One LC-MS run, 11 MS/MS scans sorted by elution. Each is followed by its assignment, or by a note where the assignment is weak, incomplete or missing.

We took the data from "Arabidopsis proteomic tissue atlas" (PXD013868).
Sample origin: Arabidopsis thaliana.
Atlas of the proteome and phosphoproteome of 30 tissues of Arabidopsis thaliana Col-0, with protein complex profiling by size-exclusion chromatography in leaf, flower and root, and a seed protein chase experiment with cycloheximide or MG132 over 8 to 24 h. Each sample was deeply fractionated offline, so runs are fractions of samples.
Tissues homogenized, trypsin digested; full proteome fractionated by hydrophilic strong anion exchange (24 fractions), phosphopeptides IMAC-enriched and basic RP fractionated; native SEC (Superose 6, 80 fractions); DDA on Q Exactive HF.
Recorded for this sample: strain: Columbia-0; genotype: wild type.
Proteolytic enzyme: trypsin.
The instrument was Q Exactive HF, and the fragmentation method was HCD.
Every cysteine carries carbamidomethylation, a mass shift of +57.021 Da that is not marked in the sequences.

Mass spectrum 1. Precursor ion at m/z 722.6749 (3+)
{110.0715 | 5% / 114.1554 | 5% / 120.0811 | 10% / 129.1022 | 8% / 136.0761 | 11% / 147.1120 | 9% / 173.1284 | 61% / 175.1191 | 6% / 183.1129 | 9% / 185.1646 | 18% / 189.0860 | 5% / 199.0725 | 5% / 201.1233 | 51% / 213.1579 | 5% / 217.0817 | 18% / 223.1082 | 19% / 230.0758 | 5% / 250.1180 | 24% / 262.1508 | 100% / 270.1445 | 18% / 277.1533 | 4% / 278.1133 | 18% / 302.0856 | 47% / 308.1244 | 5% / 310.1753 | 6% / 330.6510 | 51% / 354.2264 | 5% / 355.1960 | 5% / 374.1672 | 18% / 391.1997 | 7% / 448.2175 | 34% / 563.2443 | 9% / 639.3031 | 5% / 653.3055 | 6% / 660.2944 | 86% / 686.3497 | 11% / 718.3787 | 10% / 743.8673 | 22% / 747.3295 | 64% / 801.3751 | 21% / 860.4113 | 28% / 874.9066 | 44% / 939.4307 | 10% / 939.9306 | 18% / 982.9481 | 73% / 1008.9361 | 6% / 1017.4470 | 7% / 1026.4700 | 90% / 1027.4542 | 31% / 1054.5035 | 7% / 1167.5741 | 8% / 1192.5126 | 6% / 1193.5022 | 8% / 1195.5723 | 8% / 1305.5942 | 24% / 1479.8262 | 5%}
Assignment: ISSEFDDRINGALSPDADSR as its M+1 isotope - secure
Matched peaks: 175.1191 y1; 262.1508 y2; 448.2175 y4; 563.2443 y5; 660.2944 y6; 330.6510 y6^2; 747.3295 y7; 374.1672 y7^2; 860.4113 y8; 686.3497 y13^2; 743.8673 y14^2; 801.3751 y15^2; 874.9066 y16^2; 939.4307 y17^2; 982.9481 y18^2; 1026.4700 y19^2; 201.1233 b2; 1305.5942 b12; 653.3055 b12^2; 1017.4470 y19-H2O^2; 183.1129 b2-H2O; 270.1445 b3-H2O; 173.1284 a2; 189.0860 int SE-CO; 199.0725 int SE-H2O; 217.0817 int SE; 120.0811 imm(F); 939.9306 y17^2 13C

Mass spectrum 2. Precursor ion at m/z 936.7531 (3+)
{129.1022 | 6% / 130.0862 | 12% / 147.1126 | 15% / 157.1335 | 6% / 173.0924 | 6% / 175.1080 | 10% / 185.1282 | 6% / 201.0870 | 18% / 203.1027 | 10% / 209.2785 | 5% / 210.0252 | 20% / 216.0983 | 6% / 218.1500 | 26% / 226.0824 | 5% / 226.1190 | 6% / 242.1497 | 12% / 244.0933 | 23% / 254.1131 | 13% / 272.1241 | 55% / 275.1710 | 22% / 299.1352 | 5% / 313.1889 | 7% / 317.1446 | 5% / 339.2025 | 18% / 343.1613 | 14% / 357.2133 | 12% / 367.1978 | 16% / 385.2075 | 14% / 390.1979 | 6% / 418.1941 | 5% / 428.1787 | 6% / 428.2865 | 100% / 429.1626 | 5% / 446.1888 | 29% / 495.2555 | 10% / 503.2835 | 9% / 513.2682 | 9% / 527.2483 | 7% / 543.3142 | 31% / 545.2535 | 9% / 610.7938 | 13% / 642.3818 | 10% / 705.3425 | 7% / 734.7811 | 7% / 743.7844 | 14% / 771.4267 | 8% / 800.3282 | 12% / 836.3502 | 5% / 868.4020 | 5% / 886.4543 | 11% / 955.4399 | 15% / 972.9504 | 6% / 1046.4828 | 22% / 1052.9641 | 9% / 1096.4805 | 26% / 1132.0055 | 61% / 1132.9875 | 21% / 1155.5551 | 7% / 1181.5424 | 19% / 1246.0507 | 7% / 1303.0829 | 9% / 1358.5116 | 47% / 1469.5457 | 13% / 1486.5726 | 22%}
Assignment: TTNEVASCNEDRFQSISYSDIDGAK as its M+1 isotope - secure
Matched peaks: 147.1126 y1; 218.1500 y2; 275.1710 y3; 390.1979 y4; 503.2835 y5; 705.3425 y7; 868.4020 y8; 955.4399 y9; 1155.5551 y11; 972.9504 y17^2; 1052.9641 y18^2; 1096.4805 y19^2; 1132.0055 y20^2; 1181.5424 y21^2; 1246.0507 y22^2; 1303.0829 y23^2; 203.1027 b2; 317.1446 b3; 446.1888 b4; 545.2535 b5; 129.1022 y1-H2O; 130.0862 y1-NH3; 299.1352 b3-H2O; 428.1787 b4-H2O; 429.1626 b4-NH3; 527.2483 b5-H2O; 175.1080 a2; 418.1941 a4; 244.0933 int DGA; 343.1613 int NEV

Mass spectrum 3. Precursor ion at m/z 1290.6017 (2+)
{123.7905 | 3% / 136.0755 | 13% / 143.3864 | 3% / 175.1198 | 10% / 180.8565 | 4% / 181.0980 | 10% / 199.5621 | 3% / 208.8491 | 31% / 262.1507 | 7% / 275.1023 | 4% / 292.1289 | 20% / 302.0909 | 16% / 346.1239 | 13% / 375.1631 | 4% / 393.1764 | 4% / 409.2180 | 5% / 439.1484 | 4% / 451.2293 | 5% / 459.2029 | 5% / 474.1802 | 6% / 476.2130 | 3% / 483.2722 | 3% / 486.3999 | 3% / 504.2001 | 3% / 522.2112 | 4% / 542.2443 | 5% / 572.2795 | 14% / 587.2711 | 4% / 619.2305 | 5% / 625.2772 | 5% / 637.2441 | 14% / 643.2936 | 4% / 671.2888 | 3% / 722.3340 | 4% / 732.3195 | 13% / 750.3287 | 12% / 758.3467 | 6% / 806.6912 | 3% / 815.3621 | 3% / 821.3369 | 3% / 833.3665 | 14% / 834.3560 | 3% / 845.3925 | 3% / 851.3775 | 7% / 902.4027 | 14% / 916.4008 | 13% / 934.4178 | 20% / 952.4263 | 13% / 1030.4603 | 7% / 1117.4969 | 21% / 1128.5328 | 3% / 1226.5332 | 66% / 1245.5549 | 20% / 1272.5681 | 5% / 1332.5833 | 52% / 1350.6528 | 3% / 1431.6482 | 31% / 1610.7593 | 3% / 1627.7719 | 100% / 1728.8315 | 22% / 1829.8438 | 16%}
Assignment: YQTEDLTTPVVSGASQGSGEYFSR as its M+1 isotope - secure
Matched peaks: 175.1198 y1; 262.1507 y2; 409.2180 y3; 572.2795 y4; 758.3467 y6; 902.4027 y8; 1030.4603 y9; 1117.4969 y10; 1245.5549 y12; 1332.5833 y13; 1431.6482 y14; 1627.7719 y16; 1728.8315 y17; 1829.8438 y18; 292.1289 b2; 393.1764 b3; 522.2112 b4; 637.2441 b5; 750.3287 b6; 851.3775 b7; 952.4263 b8; 1610.7593 y16-NH3; 275.1023 b2-NH3; 375.1631 b3-H2O; 504.2001 b4-H2O; 619.2305 b5-H2O; 732.3195 b6-H2O; 833.3665 b7-H2O; 834.3560 b7-NH3; 934.4178 b8-H2O; 722.3340 a6; 346.1239 int TED; 474.1802 int QTED; 136.0755 imm(Y)

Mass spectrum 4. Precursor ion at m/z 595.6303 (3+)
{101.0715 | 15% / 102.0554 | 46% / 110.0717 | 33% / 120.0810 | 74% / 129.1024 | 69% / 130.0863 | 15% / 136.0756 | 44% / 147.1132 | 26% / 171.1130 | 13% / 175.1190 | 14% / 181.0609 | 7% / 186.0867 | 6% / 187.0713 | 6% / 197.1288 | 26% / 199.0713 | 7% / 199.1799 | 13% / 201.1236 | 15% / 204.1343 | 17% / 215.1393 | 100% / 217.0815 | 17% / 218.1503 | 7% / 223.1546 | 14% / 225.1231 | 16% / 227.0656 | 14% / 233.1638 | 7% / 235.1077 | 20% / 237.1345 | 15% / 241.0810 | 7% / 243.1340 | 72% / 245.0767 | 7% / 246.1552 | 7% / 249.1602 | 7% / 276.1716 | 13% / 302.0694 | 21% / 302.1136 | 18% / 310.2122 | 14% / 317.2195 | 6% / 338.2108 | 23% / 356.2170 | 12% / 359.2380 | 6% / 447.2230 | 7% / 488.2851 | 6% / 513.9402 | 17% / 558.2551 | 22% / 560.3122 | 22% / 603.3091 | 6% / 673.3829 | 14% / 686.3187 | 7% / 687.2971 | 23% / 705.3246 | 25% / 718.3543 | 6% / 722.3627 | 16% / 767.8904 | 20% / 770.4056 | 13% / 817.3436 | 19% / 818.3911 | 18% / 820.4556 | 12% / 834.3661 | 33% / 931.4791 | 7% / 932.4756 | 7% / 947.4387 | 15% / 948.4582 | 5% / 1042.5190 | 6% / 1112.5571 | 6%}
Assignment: EDPTTKYEFLNELGK as its M+1 isotope - secure
Matched peaks: 147.1132 y1; 204.1343 y2; 317.2195 y3; 560.3122 y5; 673.3829 y6; 820.4556 y7; 1112.5571 y9; 770.4056 y13^2; 513.9402 y13^3; 245.0767 b2; 129.1024 y1-H2O; 130.0863 y1-NH3; 931.4791 y8-H2O; 932.4756 y8-NH3; 227.0656 b2-H2O; 102.0554 a1; 217.0815 a2; 120.0810 imm(F); 136.0756 imm(Y)

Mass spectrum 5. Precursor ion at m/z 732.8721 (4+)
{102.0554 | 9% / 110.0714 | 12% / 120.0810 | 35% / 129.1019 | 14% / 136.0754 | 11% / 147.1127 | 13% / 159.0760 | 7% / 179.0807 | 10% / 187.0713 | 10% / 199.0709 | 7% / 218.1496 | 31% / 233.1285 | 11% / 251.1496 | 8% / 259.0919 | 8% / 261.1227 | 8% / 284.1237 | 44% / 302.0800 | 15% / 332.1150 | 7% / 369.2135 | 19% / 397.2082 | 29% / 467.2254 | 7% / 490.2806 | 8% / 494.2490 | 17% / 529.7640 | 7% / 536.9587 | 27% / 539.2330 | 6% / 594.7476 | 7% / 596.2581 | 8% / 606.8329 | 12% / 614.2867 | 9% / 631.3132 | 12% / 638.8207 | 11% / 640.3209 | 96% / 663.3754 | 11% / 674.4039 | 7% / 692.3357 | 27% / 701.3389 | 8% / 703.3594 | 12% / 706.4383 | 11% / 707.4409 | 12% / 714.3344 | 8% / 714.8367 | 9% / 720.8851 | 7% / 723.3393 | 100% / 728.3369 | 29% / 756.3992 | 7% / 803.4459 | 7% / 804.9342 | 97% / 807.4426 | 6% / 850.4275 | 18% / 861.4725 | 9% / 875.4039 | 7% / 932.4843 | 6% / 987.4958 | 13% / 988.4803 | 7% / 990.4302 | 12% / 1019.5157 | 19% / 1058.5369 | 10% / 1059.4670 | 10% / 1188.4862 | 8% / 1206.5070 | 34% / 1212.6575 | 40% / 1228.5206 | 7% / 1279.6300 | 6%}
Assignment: HLESFNFDSEIPADLPVTSSSHELKK as its M+1 isotope - probable
Matched peaks: 147.1127 y1; 1212.6575 y11; 606.8329 y11^2; 663.3754 y12^2; 720.8851 y13^2; 756.3992 y14^2; 804.9342 y15^2; 536.9587 y15^3; 861.4725 y16^2; 251.1496 b2; 467.2254 b4; 614.2867 b5; 728.3369 b6; 875.4039 b7; 990.4302 b8; 539.2330 b9^2; 1206.5070 b10; 129.1019 y1-H2O; 1188.4862 b10-H2O; 594.7476 b10-H2O^2; 284.1237 int PAD; 397.2082 int IPAD; 102.0554 imm(E); 110.0714 imm(H); 120.0810 imm(F)

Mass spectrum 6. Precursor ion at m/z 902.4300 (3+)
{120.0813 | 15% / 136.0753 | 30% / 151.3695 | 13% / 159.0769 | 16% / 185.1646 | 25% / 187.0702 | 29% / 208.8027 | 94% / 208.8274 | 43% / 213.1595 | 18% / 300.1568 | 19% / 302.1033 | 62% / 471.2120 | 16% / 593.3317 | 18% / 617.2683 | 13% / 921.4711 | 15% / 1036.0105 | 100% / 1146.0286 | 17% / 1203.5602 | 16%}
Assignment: DALNGYPFN[Deamidated]GRPCVVEYASPYSVK as its M+1 isotope - favoured
Matched peaks: 593.3317 y5; 1036.0105 y18^2; 1146.0286 y20^2; 187.0702 b2; 300.1568 b3; 471.2120 b5; 617.2683 b6-NH3; 159.0769 a2; 120.0813 imm(F); 136.0753 imm(Y)

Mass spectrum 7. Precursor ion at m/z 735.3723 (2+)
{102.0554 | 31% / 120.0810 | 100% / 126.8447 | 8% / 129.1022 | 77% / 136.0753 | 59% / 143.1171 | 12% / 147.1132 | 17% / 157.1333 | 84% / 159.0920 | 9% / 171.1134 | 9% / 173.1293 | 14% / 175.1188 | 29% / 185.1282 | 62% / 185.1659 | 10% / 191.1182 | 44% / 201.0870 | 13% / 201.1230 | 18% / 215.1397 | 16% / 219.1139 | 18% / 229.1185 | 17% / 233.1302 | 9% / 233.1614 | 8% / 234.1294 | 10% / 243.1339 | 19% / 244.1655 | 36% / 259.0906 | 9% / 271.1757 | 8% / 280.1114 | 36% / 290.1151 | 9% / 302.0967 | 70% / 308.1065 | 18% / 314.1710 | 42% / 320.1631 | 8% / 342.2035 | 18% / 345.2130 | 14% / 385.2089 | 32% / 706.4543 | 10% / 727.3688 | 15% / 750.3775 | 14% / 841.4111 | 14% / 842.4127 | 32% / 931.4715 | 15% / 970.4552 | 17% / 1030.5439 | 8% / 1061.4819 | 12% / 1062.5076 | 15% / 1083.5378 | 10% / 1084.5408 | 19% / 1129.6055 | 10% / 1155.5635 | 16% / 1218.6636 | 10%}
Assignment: ALEALESDFFTPK as its M+2 isotope - secure
Matched peaks: 147.1132 y1; 244.1655 y2; 345.2130 y3; 841.4111 y7; 970.4552 y8; 1083.5378 y9; 185.1282 b2; 314.1710 b3; 385.2089 b4; 129.1022 y1-H2O; 157.1333 a2; 102.0554 imm(E); 120.0810 imm(F); 842.4127 y7 13C; 1084.5408 y9 13C

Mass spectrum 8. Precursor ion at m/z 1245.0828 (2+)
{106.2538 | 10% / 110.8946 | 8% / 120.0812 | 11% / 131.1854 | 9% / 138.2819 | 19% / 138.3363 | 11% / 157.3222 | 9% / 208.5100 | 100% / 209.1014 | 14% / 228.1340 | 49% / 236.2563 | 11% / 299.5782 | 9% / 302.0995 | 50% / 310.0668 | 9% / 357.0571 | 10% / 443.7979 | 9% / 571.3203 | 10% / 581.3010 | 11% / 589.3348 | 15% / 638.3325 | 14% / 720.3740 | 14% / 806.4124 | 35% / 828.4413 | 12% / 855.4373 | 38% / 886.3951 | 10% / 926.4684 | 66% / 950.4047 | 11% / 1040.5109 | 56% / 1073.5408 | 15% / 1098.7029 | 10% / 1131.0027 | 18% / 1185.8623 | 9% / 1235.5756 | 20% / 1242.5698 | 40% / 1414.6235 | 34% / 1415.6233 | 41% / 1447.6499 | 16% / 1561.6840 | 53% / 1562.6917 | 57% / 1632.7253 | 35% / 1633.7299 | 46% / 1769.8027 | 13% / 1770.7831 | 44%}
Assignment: VQFTLEHAFGDSDFSPAGTFSAR as its M+2 isotope - secure
Matched peaks: 581.3010 y5; 638.3325 y6; 806.4124 y8; 1040.5109 y10; 1242.5698 y12; 1414.6235 y14; 1561.6840 y15; 1632.7253 y16; 1769.8027 y17; 228.1340 b2; 589.3348 b5; 855.4373 b7; 926.4684 b8; 1073.5408 b9; 1447.6499 b13; 571.3203 b5-H2O; 1235.5756 precursor-NH3^2; 209.1014 int HA; 120.0812 imm(F); 1415.6233 y14 13C; 1562.6917 y15 13C; 1633.7299 y16 13C

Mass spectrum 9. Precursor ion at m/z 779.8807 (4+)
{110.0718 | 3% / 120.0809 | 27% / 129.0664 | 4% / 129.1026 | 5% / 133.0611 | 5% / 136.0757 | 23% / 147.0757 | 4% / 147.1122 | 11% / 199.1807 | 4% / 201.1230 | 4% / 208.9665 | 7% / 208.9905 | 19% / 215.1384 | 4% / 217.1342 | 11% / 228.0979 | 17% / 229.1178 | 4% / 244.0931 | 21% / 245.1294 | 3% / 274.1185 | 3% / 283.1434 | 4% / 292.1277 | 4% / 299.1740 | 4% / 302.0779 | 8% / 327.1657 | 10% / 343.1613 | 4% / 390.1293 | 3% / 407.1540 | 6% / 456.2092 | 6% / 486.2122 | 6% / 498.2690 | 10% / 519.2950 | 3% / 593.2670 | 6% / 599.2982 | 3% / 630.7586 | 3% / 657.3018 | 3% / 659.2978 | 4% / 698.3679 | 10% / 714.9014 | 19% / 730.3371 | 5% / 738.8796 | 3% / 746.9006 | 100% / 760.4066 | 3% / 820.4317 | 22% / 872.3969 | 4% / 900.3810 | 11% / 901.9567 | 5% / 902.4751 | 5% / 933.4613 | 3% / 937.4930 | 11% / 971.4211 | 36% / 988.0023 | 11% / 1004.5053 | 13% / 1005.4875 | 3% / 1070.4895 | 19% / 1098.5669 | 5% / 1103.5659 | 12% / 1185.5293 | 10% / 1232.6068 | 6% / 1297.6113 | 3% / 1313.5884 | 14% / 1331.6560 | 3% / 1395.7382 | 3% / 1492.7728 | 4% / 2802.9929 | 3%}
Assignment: GSFGHLGEDAVDQYFPPTVLINVNHNM[Oxidation]K as its M+1 isotope - secure
Matched peaks: 147.1122 y1; 659.2978 y5; 872.3969 y7; 1098.5669 y9; 1395.7382 y12; 698.3679 y12^2; 1492.7728 y13; 746.9006 y13^2; 498.2690 y13^3; 820.4317 y14^2; 901.9567 y15^2; 292.1277 b3; 486.2122 b5; 599.2982 b6; 900.3810 b9; 971.4211 b10; 1070.4895 b11; 1185.5293 b12; 593.2670 b12^2; 1313.5884 b13; 657.3018 b13^2; 129.1026 y1-H2O; 714.9014 y13-CH4SO^2; 274.1185 b3-H2O; 201.1230 int TV; 217.1342 int FP-CO; 244.0931 int DQ; 245.1294 int FP; 343.1613 int VDQ; 407.1540 int DQY; 110.0718 imm(H); 120.0809 imm(F); 136.0757 imm(Y)

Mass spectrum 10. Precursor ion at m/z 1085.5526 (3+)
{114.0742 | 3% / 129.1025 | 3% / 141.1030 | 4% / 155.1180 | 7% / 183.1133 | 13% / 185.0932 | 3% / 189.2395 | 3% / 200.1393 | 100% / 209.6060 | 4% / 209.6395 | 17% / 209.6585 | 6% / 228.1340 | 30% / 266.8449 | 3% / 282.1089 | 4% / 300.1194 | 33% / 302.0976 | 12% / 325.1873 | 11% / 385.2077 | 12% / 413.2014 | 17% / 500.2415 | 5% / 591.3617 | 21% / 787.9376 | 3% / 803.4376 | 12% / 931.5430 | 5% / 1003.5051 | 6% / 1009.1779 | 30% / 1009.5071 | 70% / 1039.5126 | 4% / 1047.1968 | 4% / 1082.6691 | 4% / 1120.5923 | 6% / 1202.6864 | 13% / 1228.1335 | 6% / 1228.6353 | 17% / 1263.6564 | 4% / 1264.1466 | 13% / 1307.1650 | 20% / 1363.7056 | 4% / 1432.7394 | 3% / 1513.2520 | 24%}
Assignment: NLPSDISASEIEEEFKNFGTIKPDGVFLR as its M+2 isotope - probable
Matched peaks: 591.3617 y5; 803.4376 y7; 931.5430 y8; 1202.6864 y11; 1228.1335 y21^2; 1263.6564 y22^2; 1307.1650 y23^2; 1363.7056 y24^2; 1513.2520 y27^2; 1009.1779 y27^3; 228.1340 b2; 325.1873 b3; 787.9376 y14-NH3^2; 200.1393 a2; 185.0932 int PS; 282.1089 int PSD-H2O; 300.1194 int PSD; 413.2014 int LPSD; 1009.5071 y27^3 13C; 1228.6353 y21^2 13C

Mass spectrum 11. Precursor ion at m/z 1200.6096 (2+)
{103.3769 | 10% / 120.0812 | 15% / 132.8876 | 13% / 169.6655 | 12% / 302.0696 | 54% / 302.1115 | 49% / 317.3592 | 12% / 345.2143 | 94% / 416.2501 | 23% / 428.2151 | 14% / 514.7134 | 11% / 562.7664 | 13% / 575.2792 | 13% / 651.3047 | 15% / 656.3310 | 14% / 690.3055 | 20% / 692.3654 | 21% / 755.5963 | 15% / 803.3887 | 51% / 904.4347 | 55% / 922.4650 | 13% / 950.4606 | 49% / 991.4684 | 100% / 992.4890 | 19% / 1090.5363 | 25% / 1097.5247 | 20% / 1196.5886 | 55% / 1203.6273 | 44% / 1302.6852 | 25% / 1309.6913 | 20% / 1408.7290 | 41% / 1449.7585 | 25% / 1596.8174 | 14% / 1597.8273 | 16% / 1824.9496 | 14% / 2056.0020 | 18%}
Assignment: FPSDKDLFFVLVSPDFEAPTK as its M+1 isotope - secure
Matched peaks: 345.2143 y3; 416.2501 y4; 692.3654 y6; 904.4347 y8; 991.4684 y9; 1090.5363 y10; 1203.6273 y11; 1302.6852 y12; 1449.7585 y13; 1596.8174 y14; 1824.9496 y16; 575.2792 b5; 690.3055 b6; 803.3887 b7; 950.4606 b8; 1097.5247 b9; 1196.5886 b10; 1309.6913 b11; 1408.7290 b12; 992.4890 b17^2; 922.4650 a8; 428.2151 int PSDK; 120.0812 imm(F); 1597.8273 y14 13C